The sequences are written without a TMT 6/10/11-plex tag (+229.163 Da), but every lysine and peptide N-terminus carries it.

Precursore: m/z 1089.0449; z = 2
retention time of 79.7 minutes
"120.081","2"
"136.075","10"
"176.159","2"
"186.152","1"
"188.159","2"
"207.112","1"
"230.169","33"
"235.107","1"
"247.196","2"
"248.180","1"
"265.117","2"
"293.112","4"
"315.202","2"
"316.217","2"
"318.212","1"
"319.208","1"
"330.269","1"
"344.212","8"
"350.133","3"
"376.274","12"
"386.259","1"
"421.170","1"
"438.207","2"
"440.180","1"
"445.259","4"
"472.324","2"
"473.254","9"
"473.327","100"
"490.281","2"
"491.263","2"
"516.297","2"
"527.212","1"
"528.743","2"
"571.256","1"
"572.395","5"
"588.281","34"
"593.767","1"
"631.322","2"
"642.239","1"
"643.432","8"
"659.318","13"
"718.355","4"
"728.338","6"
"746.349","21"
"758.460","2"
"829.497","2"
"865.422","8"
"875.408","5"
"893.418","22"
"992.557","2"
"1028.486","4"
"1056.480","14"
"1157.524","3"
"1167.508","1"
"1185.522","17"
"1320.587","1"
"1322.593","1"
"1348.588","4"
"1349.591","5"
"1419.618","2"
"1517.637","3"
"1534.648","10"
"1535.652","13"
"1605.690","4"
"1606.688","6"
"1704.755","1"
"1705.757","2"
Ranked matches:
- NEDASFYEYADAVPK | firm
Matched intensity: 93%; Bonds covered: 14 of 14; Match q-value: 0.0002; Protein match: Galectin (galectin, M9NCX9); Position in protein: 21-35; Protein's organism: Drosophila melanogaster; Neutral mass: 2176.075 Da; Residues whose order the peaks leave open: none
Identified fragments: 120.081 (imm F), 136.075 (imm Y), 207.112 (int. SF-CO), 230.169 (cleaved tag), 235.107 (int. SF), 265.117 (int. YE-CO), 293.112 (int. YE), 316.217 (a1), 344.212 (b1), 350.133 (int. YAD), 376.274 (y1), 421.170 (int. DASF), 440.180 (int. FYE), 445.259 (a2), 473.254 (b2), 473.327 (y2), 527.212 (int. SFYE), 571.256 (b3-NH3), 572.395 (y3), 588.281 (b3), 631.322 (a4), 643.432 (y4), 659.318 (b4), 718.355 (a5), 728.338 (b5-H2O), 746.349 (b5), 758.460 (y5), 829.497 (y6), 865.422 (a6), 875.408 (b6-H2O), 893.418 (b6), 992.557 (y7), 1028.486 (a7), 1056.480 (b7), 1157.524 (a8), 1167.508 (b8-H2O), 1185.522 (b8), 1320.587 (a9), 1348.588 (b9), 1349.591 (b9 iso1), 1419.618 (b10), 1534.648 (b11), 1535.652 (b11 iso1), 1605.690 (b12), 1606.688 (b12 iso1), 1704.755 (b13), 1705.757 (b13 iso1)

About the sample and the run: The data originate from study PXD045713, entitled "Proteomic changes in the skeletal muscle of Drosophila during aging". This sample is of Drosophila melanogaster origin. Experimental condition: run type: fraction series; strain: w1118; material: thorax (skeletal muscle), male; mixed conditions: age 1 week and 8 weeks; fraction: 2. Proteins were proteolysed with trypsin. Measured on Orbitrap Fusion (HCD).